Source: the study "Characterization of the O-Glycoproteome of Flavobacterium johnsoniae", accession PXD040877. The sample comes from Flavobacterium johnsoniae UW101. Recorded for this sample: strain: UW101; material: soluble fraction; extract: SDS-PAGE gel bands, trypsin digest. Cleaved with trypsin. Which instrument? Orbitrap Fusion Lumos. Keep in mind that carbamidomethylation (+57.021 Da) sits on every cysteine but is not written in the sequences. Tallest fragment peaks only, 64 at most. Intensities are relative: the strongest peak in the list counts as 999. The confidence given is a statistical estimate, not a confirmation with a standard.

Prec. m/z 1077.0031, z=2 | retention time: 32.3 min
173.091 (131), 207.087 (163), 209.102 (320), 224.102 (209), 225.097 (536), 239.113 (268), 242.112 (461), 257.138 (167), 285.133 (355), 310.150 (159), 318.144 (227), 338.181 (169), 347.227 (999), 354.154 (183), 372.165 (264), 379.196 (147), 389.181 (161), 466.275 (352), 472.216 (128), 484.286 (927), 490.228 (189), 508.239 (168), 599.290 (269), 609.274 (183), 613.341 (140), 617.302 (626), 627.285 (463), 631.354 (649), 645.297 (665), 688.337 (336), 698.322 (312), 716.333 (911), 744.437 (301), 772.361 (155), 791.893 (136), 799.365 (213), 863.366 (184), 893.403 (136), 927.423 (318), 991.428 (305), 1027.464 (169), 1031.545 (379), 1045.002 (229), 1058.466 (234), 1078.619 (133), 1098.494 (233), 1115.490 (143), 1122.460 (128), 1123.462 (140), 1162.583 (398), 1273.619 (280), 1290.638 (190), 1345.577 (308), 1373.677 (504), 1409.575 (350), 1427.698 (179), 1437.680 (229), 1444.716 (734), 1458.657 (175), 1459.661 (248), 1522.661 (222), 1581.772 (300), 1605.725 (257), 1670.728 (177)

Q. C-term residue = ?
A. The residue is lysine (K).

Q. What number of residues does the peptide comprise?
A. It has 19 residues.

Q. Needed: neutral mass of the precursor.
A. The calculation (m/z − 1.00728) × 2 returns 2151.992 Da.

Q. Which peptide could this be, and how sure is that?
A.
1. ATSFTHAM[Oxidation]QMGTEIFHSLK, confident

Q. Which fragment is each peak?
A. 173.091 [b2+]; 207.087 [int. HS-H2O]; 209.102 [int. HA]; 225.097 [int. HS]; 239.113 [int. TH]; 242.112 [b3-H2O+]; 257.138 [int. FH-CO]; 285.133 [int. FH]; 310.150 [int. THA]; 338.181 [int. HSL]; 347.227 [y3+]; 354.154 [int. FHS-H2O]; 372.165 [int. FHS]; 389.181 [b4-H2O+]; 466.275 [y4-H2O+]; 484.286 [y4+]; 490.228 [b5-H2O+]; 508.239 [b5+]; 613.341 [y5-H2O+]; 617.302 [a6+]; 627.285 [b6-H2O+]; 631.354 [y5+]; 645.297 [b6+]; 688.337 [a7+]; 698.322 [b7-H2O+]; 716.333 [b7+]; 744.437 [y6+]; 799.365 [b8-CH4SO+]; 863.366 [b8+]; 927.423 [b9-CH4SO+]; 991.428 [b9+]; 1031.545 [y9+]; 1045.002 [parent-CH4SO++]; 1058.466 [b10-CH4SO+]; 1115.490 [b11-CH4SO+]; 1122.460 [b10+]; 1123.462 [b10+ isotope]; 1162.583 [y10+]; 1273.619 [y11-NH3+]; 1290.638 [y11+]; 1345.577 [b13-CH4SO+]; 1373.677 [y12-CH4SO+]; 1409.575 [b13+]; 1437.680 [y12+]; 1444.716 [y13-CH4SO+]; 1458.657 [b14-CH4SO+]; 1459.661 [b14-CH4SO+ isotope]; 1522.661 [b14+]; 1581.772 [y14-CH4SO+]; 1605.725 [b15-CH4SO+]

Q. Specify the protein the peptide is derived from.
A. Enolase (eno, A5FN12), residues 171 to 189.

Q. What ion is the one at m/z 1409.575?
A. The identity of the m/z 1409.575 peak is b13+: the first 13 residues (ATSFTHAMQMGTE), charge 1+.